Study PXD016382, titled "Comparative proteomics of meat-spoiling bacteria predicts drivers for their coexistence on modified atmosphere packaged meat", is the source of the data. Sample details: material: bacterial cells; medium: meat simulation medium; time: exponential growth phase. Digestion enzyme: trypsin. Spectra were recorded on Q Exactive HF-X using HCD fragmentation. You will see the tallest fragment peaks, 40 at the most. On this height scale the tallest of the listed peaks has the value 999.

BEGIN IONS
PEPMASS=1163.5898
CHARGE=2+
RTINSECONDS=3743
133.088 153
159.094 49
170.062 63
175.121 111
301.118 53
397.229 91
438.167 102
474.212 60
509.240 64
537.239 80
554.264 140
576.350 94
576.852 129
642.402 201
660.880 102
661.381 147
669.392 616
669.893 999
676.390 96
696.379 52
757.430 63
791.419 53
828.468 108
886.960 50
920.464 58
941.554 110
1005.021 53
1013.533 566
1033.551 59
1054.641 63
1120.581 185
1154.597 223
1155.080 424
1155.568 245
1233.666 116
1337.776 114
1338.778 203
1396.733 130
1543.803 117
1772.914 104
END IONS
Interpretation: QGDPGVTQFYLSLEDELMKR
Chance of being right: 0.99
PTMs: none; Monoisotopic mass: 2325.1311 Da; Error: +14.6 ppm; Cleavages seen: 11 of 19; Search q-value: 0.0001; Neutral mass: 2325.165 Da
Explained peaks:
ion	m/z
y17(2+)	1013.533
p-NH3(2+)	1155.080
y9	1120.581
b6	554.264
y11	1396.733
y12	1543.803
y10	1233.666
y1	175.121
y14	1772.914
b5-NH3	438.167
y5	676.390
b6-NH3	537.239
y8	1033.551
y7	920.464
y6	791.419
y17-NH3(2+)	1005.021
b3	301.118
y14(2+)	886.960